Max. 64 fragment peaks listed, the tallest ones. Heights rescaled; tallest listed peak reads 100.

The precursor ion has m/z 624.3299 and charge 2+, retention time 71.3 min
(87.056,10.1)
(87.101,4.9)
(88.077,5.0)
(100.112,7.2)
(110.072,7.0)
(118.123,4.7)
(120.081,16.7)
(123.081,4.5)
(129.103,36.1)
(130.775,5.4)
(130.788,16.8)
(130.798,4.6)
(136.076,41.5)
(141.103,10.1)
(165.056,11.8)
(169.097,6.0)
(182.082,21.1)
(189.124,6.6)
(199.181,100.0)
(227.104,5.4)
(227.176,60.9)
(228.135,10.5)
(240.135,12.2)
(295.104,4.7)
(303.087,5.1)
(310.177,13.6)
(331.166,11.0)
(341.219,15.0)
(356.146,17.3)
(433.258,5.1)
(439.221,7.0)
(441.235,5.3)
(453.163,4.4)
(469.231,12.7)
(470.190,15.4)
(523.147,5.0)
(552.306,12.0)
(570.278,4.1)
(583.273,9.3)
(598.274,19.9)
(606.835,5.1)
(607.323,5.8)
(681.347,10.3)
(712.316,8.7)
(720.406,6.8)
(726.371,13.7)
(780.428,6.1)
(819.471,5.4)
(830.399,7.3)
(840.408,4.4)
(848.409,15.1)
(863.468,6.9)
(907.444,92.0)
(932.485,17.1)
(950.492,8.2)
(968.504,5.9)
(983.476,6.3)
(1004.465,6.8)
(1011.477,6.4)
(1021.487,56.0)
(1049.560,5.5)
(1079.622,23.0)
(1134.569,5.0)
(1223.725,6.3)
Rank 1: ILNPEEIEKY
Est. probability: 99%
Mods: none
Elemental formula: C57H90N12O19
Error: +0.6 ppm
Taxon: Homo sapiens
Neutral mass: 1246.645 Da
Order not fixed by the main ion series: P4-E5
Peak labels: 87.056 = Imm-N, 136.076 = Imm-Y, 182.082 = y1, 199.181 = a2, 227.104 = internal-PE, 227.176 = b2, 228.135 = internal-LN, 310.177 = y2, 341.219 = b3, 356.146 = internal-PEE, 439.221 = y3, 469.231 = internal-PEEI, 470.190 = internal-NPEE, 552.306 = y4, 598.274 = internal-PEEIE, 681.347 = y5, 726.371 = internal-PEEIEK, 907.444 = y7, 1004.465 = y8-NH3, 1021.487 = y8, 1049.560 = b9-NH3, 1134.569 = y9

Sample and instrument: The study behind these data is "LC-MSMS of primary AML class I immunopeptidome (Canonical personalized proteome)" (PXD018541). The sample was prepared from Homo sapiens. Sample conditions: material: leukemic blasts; clinical group: acute myeloid leukemia; extract: MHC class I peptides. Measurement was carried out with no protease digestion. Spectra from Q Exactive HF.